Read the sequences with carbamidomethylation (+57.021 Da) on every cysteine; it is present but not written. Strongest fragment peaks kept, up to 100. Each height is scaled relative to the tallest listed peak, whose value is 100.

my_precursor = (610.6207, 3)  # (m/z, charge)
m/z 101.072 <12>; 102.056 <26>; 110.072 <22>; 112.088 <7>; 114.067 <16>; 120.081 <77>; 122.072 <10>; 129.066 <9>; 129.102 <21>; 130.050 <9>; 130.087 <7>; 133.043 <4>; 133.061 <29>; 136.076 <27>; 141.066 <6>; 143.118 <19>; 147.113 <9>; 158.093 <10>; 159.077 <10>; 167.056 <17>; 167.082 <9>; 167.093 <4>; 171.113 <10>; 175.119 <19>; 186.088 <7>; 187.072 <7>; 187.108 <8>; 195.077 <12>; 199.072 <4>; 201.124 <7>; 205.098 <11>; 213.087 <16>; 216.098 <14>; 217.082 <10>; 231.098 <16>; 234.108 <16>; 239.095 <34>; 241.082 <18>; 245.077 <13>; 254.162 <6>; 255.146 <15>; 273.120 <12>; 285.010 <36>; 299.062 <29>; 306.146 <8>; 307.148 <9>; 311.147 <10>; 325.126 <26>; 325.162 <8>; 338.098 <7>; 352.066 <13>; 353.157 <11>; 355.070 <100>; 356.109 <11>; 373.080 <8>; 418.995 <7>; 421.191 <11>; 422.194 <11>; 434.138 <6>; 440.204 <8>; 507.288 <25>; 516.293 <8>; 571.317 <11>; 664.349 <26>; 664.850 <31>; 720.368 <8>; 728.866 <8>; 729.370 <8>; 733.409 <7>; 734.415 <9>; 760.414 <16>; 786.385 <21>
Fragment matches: 175.119 is y1, 516.293 is y4, 760.414 is y6, 507.288 is y8++, 571.317 is y9++, 664.349 is y11++, 728.866 is y12++, 786.385 is y13++, 158.093 is y1-NH3, 254.162 is y2-H2O, 255.146 is y2-NH3, 241.082 is b2-H2O, 356.109 is b3-H2O, 102.056 is a1, 231.098 is a2, 101.072 is imm. Q, 112.088 is imm. R-NH3, 120.081 is imm. F, 664.850 is y11++ isotope, 729.370 is y12++ isotope
Call: EEDEGEQPRPFPFPR [99%]
Molecular formula: C81H116N22O27
Theoretical neutral mass: 1828.8380 Da
Precursor error: +1.2 ppm
Intensity explained: 33%
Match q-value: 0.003
Precursor neutral mass: 1828.840 Da
Stretches of unproven order: G5-E6, P8-R9, P10-F11, P12-P14

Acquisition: The protease used was trypsin.